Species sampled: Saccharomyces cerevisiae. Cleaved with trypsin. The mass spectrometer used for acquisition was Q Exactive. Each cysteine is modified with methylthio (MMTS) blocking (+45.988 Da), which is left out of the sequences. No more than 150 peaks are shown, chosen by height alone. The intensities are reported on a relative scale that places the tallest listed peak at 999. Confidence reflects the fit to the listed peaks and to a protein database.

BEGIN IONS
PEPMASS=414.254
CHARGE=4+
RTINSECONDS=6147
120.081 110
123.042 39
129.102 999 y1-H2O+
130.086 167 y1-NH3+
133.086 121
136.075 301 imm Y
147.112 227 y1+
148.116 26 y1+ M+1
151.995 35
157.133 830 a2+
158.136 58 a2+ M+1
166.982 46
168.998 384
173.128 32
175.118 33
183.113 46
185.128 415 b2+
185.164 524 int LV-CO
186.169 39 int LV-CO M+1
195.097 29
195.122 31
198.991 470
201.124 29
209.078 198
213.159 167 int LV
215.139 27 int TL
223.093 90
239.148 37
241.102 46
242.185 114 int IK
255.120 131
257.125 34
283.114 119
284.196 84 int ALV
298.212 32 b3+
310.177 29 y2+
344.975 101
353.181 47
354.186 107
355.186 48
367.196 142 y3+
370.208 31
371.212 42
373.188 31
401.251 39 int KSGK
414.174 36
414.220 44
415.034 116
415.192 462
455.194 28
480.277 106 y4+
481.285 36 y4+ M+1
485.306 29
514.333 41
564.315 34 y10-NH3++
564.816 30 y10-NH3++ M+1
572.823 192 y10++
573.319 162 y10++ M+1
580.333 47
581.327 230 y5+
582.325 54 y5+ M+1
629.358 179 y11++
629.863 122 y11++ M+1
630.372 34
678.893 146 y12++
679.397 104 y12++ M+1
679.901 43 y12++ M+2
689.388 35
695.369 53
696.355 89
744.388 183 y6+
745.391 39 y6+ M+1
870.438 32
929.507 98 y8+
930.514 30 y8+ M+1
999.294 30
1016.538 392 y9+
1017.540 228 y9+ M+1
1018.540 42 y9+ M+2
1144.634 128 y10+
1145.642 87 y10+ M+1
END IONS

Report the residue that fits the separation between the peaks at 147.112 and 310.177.
For a gap of 163.065, the match is tyrosine (Y), with residue mass 163.063.

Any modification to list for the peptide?
No, none.

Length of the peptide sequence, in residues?
The peptide has 15 residues.

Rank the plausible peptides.
LALVIKSGKYTLGYK 99%

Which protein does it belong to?
Large ribosomal subunit protein eL30 (RPL30, P14120), residues 14 to 28.

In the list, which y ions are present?
y1, y2, y3, y4, y5, y6, y8, y9, y10, y11 and y12.